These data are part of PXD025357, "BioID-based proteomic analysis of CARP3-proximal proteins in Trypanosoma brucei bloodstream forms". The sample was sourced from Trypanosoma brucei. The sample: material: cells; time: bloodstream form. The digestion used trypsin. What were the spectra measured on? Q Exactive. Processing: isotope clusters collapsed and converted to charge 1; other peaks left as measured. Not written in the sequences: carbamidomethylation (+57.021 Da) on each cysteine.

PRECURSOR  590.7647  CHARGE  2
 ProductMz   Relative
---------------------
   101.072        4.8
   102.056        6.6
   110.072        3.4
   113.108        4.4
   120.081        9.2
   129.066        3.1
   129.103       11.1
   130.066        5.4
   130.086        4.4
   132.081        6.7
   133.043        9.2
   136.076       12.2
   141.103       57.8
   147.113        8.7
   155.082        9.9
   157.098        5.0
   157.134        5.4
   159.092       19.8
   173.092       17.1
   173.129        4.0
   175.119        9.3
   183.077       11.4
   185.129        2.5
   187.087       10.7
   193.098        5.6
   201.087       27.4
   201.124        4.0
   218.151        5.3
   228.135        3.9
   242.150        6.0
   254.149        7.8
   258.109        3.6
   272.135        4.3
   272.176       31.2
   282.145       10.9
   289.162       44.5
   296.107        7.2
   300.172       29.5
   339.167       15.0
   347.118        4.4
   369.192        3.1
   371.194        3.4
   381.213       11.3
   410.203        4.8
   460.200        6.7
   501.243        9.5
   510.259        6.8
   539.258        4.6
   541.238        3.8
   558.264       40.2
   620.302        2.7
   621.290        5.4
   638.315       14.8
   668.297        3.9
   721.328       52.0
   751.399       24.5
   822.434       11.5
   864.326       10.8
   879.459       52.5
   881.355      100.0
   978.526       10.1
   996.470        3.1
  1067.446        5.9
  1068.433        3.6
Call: IWCYGPDNR (confidence 99%)
Modifications: only the fixed ones; Formula: C52H73N15O15S; Calculated mass: 1179.5131 Da; Error: +1.5 ppm; Explained intensity: 48%; Backbone bonds with an ion: 7 of 8; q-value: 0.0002; From protein: Elongation factor 2 (Tb10.70.2650, Q38BE4); Position in protein: 637-645; Species: Trypanosoma brucei; Observed mass: 1179.515 Da; Stretches of unproven order: P6-D7
Peak assignments: 133.043 [imm C(cam)] | 136.076 [imm Y] | 155.082 [internal GP] | 159.092 [imm W] | 175.119 [y1+] | 272.135 [y2-NH3+] | 272.176 [a2+] | 289.162 [y2+] | 300.172 [b2+] | 347.118 [internal WC] | 460.200 [b3+] | 501.243 [y4+] | 541.238 [y5-NH3+] | 558.264 [y5+] | 721.328 [y6+] | 864.326 [y7-NH3+] | 881.355 [y7+] | 1067.446 [y8+]